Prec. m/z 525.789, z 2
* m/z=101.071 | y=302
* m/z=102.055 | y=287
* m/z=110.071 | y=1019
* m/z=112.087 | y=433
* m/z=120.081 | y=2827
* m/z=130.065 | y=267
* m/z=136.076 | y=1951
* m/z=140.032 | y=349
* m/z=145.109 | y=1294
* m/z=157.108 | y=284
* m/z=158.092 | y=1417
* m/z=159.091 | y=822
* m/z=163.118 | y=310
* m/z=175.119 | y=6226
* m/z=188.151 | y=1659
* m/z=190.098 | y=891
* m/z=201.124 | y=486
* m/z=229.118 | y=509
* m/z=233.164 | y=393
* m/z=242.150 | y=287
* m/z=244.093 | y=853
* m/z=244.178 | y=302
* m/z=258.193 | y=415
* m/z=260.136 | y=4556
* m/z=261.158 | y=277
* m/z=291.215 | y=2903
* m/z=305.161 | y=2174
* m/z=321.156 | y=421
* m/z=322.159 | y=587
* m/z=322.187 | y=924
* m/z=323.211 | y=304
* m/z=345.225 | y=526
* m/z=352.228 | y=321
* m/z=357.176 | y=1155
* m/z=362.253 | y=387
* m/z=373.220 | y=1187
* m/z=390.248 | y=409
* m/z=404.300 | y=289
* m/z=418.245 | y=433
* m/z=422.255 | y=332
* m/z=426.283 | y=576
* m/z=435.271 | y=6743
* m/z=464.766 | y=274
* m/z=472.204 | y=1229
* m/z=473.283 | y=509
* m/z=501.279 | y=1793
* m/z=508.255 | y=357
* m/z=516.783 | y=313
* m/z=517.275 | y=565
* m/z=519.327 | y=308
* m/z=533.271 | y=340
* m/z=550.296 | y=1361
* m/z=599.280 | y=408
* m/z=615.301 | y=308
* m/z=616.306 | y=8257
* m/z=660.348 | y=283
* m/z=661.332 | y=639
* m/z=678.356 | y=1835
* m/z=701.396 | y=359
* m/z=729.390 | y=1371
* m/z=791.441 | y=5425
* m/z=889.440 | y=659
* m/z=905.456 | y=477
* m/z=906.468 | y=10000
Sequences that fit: {"(+144.10)-DLQDLFR": "70%", "(+144.10)-DLQDIFR": "30%"}
The I/L forms fit the peaks equally well.
Neutral mass: 1049.563 Da
Identified fragments under the best match:
Imm-Q 101.071
Imm-R-NH3 112.087
Imm-F 120.081
whole tag 145.109
y1-H2O 157.108
y1-NH3 158.092
y1 175.119
int DL-CO 201.124
int DL 229.118
int LF-CO 233.164
int LQ 242.150
int QD 244.093
b1 260.136
int LF 261.158
y2-NH3 305.161
y2 322.187
a2 345.225
int LQD 357.176
b2 373.220
y3-NH3 418.245
y3 435.271
a3 473.283
b3 501.279
prec-H2O++ 516.783
prec-NH3++ 517.275
y4-NH3 533.271
y4 550.296
b4-NH3 599.280
b4 616.306
y5-H2O 660.348
y5-NH3 661.332
y5 678.356
a5 701.396
b5 729.390
y6 791.441

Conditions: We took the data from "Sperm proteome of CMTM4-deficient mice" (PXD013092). The sample originates from Mus musculus. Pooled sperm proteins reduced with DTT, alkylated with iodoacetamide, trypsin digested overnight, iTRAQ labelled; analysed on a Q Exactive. Experimental condition: material: sperm; itraq mix: Cmtm4 knockout and wild type. The proteins underwent trypsin digestion. Data acquired on Q Exactive.